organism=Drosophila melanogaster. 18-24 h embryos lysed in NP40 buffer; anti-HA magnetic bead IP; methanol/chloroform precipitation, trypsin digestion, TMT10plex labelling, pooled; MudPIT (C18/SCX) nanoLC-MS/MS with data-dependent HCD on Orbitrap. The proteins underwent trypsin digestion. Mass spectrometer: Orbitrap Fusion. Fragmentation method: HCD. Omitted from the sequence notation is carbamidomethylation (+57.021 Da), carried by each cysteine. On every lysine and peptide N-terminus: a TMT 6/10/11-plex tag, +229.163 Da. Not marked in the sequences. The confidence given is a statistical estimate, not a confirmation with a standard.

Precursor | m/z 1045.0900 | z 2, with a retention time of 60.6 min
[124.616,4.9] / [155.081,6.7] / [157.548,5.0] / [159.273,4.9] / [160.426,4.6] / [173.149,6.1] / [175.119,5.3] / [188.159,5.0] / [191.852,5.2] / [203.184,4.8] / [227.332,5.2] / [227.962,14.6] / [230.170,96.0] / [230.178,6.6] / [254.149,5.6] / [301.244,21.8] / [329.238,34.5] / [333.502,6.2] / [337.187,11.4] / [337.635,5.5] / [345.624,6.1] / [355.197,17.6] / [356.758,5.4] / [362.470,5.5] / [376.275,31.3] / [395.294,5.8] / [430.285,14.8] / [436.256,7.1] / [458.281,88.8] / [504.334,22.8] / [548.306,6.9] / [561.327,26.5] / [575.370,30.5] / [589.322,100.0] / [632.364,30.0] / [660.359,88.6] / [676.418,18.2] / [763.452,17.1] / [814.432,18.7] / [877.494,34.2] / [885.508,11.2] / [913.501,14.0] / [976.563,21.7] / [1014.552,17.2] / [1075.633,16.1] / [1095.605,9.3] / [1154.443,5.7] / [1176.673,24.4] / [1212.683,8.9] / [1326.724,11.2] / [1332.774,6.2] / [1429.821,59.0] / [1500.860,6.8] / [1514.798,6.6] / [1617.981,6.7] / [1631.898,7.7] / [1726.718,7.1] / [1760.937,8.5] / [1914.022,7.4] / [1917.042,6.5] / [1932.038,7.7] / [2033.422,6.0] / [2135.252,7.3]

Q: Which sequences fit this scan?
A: VEMAPGVTVVNSTAQK
Confidence: high, 99%

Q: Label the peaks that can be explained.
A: int PG (155.08), tag ion (230.17), int PGV (254.15), a1 (301.24), b1 (329.24), int PGVT (355.20), y1 (376.28), a2 (430.29), b2 (458.28), y2 (504.33), a3 (561.33), y3 (575.37), b3 (589.32), a4 (632.36), b4 (660.36), y4 (676.42), y5 (763.45), b6 (814.43), y6 (877.49), a7 (885.51), b7 (913.50), y7 (976.56), b8 (1014.55), y8 (1075.63), b9-18 (1095.61), y9 (1176.67), b10 (1212.68), b11 (1326.72), y11 (1332.77), y12 (1429.82), y13 (1500.86), b13 (1514.80), y14 (1631.90), y15 (1760.94)

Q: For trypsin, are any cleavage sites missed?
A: It has none.

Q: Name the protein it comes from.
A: Large ribosomal subunit protein uL6 (RpL9, P50882), residues 124 to 139.

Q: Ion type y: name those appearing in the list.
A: y1, y2, y3, y4, y5, y6, y7, y8, y9, y11, y12, y13, y14 and y15.